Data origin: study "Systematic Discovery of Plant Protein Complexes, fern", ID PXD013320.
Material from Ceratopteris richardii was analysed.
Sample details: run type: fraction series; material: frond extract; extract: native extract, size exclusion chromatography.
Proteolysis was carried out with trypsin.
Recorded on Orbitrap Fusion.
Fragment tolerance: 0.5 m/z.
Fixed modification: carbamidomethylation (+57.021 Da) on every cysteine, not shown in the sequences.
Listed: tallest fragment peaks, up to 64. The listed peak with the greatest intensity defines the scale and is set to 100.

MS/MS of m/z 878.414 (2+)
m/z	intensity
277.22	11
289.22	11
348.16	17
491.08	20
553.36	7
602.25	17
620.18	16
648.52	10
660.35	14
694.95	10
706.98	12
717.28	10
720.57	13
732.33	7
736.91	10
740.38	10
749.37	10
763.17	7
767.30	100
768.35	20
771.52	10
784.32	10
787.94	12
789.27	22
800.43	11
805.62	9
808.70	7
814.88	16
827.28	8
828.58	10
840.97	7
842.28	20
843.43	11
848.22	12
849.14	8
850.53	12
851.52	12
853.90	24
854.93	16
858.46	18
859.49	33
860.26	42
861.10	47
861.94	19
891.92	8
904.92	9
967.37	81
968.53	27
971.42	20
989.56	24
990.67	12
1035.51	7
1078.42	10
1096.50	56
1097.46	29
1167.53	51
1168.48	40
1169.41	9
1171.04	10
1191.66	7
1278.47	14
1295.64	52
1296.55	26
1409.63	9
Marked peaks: 289.22 [y3 +GGR], 491.08 [y5 +SD], 620.18 [y6 +E], 767.30 [y7 +F], 967.37 [y9 +SI], 1096.50 [y10 +E], 1167.53 [y11 +A], 1295.64 [y12 +Q], 648.52 [y12(2+)], 740.38 [y14(2+) +AL], 277.22 [b2 +FE], 348.16 [b3 +A], 660.35 [b6 +LQA], 789.27 [b7 +E], 989.56 [b9 +SI], 602.25 [y6-18], 749.37 [y7-18], 1078.42 [y10-18], 1278.47 [y12-17], 771.52 [b7-18], 858.46 [b8-18], 971.42 [b9-18], 768.35 [y7 isotope], 968.53 [y9 isotope], 990.67 [b9 isotope], 1097.46 [y10 isotope], 1168.48 [y11 isotope], 1296.55 [y12 isotope]
Peptide candidates:
* FEALQAESIFESDGGR (prob. 0.99)
Mods: none; Chemical formula: C76H114N20O28; Monoisotopic mass: 1754.8111 Da; Share of listed intensity explained: 61%; Bond coverage: 10 of 15; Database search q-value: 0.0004; Neutral mass: 1754.813 Da; Order not fixed by the main ion series: F1-E2, S8-I9, S12-D13, G14-R16